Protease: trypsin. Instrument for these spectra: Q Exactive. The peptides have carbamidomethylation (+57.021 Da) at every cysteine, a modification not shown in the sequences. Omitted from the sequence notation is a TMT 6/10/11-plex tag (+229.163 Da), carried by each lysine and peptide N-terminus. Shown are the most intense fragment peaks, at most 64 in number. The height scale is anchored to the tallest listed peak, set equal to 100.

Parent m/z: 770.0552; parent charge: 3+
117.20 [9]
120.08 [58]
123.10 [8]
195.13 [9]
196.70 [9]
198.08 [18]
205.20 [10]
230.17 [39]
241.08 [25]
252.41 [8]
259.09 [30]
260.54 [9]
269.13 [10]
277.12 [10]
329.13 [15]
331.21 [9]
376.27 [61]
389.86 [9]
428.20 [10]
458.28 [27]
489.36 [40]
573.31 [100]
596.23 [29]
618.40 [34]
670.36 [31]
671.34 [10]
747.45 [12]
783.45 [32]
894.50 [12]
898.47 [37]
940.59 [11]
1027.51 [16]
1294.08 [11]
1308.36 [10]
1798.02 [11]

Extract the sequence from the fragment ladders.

Precursor: m/z 770.0552; charge: 3+; neutral mass: 2307.144 Da.

The y-ion series, read from the C-terminus, with a start of 19.018 (water plus a proton):
y1 376.27: +357.25 = K(+229.16)
y2 489.36: +113.09 = L/I
y3 618.40: +129.04 = E
y4 747.45: +129.05 = E
y5 894.50: +147.05 = F
End of the y ladder to MH+: 1413.65 = a gap of unknown composition

From a start of one proton (1.007), the b ions read from the N-terminal end:
b2 458.28: +457.27 = a gap consistent with D + L/I, or E + V, or M + P, after taking off the terminal +229.16
b3 573.31: +115.03 = D
b4 670.36: +97.05 = P
b5 783.45: +113.09 = L/I
b6 898.47: +115.02 = D
b7 1027.51: +129.04 = E

The complement of y 894.50 lies 387.15 from b 1027.51: a gap of unknown composition

Putting the steps together: [457.27 Da]DPLDE[387.15 Da]FEELK. This is not a full sequence. Read L as L or I.

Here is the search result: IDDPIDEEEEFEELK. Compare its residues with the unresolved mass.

[TMT6plex]-ID weighs 457.274, for the gap of 457.27.
EEE weighs 387.128, for the gap of 387.15.
Whole peptide: calculated 2307.141 Da, measured 2307.144.

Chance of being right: 0.99
Fragment annotation: 120.08 immonium F; 230.17 intact tag; 241.08 internal EE-H2O; 259.09 internal EE; 277.12 internal EF; 376.27 y1; 458.28 b2; 489.36 y2; 573.31 b3; 618.40 y3; 670.36 b4; 747.45 y4; 783.45 b5; 894.50 y5; 898.47 b6; 1027.51 b7